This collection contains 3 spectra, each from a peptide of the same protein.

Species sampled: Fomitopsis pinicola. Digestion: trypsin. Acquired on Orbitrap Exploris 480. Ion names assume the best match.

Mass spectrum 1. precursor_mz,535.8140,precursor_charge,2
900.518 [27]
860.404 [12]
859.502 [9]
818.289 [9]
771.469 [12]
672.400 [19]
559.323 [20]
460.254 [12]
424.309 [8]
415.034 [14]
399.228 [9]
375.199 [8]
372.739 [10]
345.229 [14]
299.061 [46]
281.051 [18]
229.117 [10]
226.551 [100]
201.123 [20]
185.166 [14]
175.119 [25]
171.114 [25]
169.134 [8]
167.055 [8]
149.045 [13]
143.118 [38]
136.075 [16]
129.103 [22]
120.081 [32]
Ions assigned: 143.118 (a2), 171.114 (b2), 175.119 (y1), 345.229 (y3), 399.228 (b4), 460.254 (y4), 559.323 (y5), 672.400 (y6), 771.469 (y7), 900.518 (y8)
Candidates, best first:
1) AVEVIVDVAR - high

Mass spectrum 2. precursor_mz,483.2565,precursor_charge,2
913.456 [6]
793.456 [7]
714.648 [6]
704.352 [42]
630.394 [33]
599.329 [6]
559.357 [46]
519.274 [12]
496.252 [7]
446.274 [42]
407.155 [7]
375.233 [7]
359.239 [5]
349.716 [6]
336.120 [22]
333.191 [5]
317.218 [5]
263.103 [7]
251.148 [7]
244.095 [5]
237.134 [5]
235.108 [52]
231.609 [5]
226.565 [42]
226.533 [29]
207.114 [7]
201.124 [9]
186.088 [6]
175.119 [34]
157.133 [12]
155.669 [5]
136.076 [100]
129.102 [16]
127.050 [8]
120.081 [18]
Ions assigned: 136.076 (Y immonium), 175.119 (y1), 201.124 (internal TV), 207.114 (internal YA-CO), 235.108 (internal YA), 336.120 (b3), 375.233 (y3), 407.155 (b4), 446.274 (y4), 559.357 (y5), 630.394 (y6), 793.456 (y7)
Candidates, best first:
1) GDYAIATVR - high

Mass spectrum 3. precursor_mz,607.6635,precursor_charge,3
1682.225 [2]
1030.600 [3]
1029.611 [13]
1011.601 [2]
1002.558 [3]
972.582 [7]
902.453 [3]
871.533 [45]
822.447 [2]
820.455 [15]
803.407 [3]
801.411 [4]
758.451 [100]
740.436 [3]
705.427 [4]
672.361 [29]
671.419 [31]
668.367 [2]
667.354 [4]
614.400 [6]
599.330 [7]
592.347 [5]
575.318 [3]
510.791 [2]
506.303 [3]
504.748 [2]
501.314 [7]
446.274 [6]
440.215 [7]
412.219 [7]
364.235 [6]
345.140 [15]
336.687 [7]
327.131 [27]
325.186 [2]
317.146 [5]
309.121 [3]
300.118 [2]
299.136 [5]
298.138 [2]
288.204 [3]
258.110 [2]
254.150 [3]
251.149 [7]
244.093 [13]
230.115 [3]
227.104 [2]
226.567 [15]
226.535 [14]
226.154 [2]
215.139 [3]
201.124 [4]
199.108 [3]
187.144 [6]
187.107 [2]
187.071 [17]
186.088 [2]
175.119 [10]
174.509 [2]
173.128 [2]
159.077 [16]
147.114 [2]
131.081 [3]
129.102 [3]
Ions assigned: 175.119 (y1), 251.149 (b2), 288.204 (y2), 336.687 (y6²⁺), 364.235 (b3), 446.274 (y4), 510.791 (b9²⁺), 575.318 (y5), 592.347 (b5), 672.361 (y6), 705.427 (b6), 801.411 (y7), 820.455 (b7), 902.453 (y8), 1002.558 (b9-H2O)
Candidates, best first:
1) LHIVELDVTEPEASIR - high
Probably mixed in: DAGTISGLNVLR, 2+, precursor 608.34. Ions: 187.071 (b2), 244.093 (b3), 345.140 (b4), 501.314 (y4), 614.400 (y5), 671.419 (y6), 758.451 (y7), 871.533 (y8), 972.582 (y9), 1029.611 (y10)

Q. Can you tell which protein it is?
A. NAD-binding protein (FOMPIDRAFT_1037691, S8DZ81, Fomitopsis schrenkii).

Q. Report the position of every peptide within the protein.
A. GDYAIATVR (36-44), LHIVELDVTEPEASIR (61-76), AVEVIVDVAR (238-247).

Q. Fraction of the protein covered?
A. Residues covered: 35; residues in the protein: 301; coverage: 12%.